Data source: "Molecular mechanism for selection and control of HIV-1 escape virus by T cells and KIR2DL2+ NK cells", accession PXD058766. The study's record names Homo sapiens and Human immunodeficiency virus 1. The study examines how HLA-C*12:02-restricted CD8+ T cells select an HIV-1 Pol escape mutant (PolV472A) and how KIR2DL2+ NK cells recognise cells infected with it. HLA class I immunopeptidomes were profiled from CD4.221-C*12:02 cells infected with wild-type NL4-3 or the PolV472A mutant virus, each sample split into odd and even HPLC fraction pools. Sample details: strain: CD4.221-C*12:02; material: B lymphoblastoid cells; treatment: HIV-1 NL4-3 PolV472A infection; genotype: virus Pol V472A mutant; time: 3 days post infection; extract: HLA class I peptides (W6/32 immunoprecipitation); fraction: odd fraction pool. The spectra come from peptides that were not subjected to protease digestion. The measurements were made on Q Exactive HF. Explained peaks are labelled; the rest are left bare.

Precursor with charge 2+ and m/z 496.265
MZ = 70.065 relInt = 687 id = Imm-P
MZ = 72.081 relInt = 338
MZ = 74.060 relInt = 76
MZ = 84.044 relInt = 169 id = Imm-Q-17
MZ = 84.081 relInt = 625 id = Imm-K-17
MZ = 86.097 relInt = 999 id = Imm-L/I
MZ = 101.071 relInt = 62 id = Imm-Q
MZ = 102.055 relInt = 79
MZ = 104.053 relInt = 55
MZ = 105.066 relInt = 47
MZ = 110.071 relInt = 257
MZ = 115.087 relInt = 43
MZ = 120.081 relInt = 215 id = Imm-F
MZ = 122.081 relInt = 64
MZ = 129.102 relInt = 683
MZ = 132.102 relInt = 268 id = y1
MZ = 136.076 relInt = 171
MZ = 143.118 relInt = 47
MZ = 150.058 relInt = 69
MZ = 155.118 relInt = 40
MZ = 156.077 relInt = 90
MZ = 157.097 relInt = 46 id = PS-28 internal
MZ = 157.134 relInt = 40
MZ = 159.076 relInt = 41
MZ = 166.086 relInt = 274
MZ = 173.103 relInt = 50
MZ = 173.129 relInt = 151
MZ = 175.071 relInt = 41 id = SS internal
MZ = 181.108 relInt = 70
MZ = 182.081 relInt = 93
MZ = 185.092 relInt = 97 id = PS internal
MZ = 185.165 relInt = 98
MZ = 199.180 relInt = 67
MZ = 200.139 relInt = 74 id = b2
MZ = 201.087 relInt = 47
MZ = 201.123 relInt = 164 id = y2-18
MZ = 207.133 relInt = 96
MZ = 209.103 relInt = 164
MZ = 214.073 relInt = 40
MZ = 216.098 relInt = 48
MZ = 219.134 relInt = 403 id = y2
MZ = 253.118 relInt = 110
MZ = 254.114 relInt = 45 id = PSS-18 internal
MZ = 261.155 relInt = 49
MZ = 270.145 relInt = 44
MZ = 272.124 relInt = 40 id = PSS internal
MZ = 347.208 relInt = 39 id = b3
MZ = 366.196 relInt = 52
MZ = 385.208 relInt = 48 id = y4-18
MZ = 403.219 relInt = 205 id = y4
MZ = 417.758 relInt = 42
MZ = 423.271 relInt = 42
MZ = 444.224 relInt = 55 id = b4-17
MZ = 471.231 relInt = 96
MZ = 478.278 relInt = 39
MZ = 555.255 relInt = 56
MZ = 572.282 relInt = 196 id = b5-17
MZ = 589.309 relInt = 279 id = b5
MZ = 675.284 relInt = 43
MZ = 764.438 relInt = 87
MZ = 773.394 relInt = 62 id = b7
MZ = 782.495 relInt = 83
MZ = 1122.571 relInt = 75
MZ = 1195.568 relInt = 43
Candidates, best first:
1) KAFNQPSSL, 0.95
Calculated monoisotopic mass: 990.5134 Da
Explained intensity: 53%
Neutral mass: 990.515 Da
Order not fixed by the main ion series: K1-A2, N4-Q5, P6-S7